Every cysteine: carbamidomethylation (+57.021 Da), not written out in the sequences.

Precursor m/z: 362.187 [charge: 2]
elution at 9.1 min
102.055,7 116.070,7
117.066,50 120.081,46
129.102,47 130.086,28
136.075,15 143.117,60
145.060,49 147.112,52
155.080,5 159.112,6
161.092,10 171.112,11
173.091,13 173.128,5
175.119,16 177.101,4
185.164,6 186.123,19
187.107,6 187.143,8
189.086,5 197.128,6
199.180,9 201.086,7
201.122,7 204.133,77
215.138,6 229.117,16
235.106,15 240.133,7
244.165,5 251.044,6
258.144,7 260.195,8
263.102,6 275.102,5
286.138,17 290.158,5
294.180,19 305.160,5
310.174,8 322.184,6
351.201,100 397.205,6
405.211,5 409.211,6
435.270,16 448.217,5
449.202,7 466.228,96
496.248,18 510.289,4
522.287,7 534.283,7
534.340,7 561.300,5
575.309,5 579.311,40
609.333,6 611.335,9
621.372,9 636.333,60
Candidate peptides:
#1 SGLDFGK - 0.99
Modified residues: none
Monoisotopic mass: 722.3599 Da
Backbone bonds with an ion: 6 of 6
Protein match: Enoyl-CoA hydratase/isomerase domain-containing protein (DDB_G0269756, Q55D79)
Residues: 31-37
Protein's organism: Dictyostelium discoideum
Explained peaks:
102.055,7 [unknown] 116.070,7 [unknown]
117.066,50 [a2+] 120.081,46 [imm F]
129.102,47 [y1-H2O+] 130.086,28 [y1-NH3+]
136.075,15 [unknown] 143.117,60 [internal GL-CO]
145.060,49 [b2+] 147.112,52 [y1+]
155.080,5 [unknown] 159.112,6 [unknown]
161.092,10 [unknown] 171.112,11 [internal GL]
173.091,13 [unknown] 173.128,5 [unknown]
175.119,16 [unknown] 177.101,4 [unknown]
185.164,6 [unknown] 186.123,19 [y2-H2O+]
187.107,6 [y2-NH3+] 187.143,8 [unknown]
189.086,5 [unknown] 197.128,6 [unknown]
199.180,9 [unknown] 201.086,7 [unknown]
201.122,7 [internal LD-CO] 204.133,77 [y2+]
215.138,6 [unknown] 229.117,16 [internal LD]
235.106,15 [internal DF-CO] 240.133,7 [b3-H2O+]
244.165,5 [unknown] 251.044,6 [unknown]
258.144,7 [b3+] 260.195,8 [unknown]
263.102,6 [internal DF] 275.102,5 [unknown]
286.138,17 [internal GLD] 290.158,5 [y5++]
294.180,19 [unknown] 305.160,5 [unknown]
310.174,8 [unknown] 322.184,6 [unknown]
351.201,100 [y3+] 397.205,6 [unknown]
405.211,5 [unknown] 409.211,6 [unknown]
435.270,16 [unknown] 448.217,5 [y4-H2O+]
449.202,7 [y4-NH3+] 466.228,96 [y4+]
496.248,18 [unknown] 510.289,4 [unknown]
522.287,7 [unknown] 534.283,7 [unknown]
534.340,7 [unknown] 561.300,5 [y5-H2O+]
575.309,5 [unknown] 579.311,40 [y5+]
609.333,6 [unknown] 611.335,9 [unknown]
621.372,9 [unknown] 636.333,60 [y6+]

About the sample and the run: Species listed for the study: Dictyostelium discoideum and Salmonella enterica subsp. enterica serovar Typhimurium str. 14028S. Experimental condition: fraction: gel slice 4. Enzyme used for proteolysis: trypsin. Spectra from Q Exactive, fragmentation method HCD.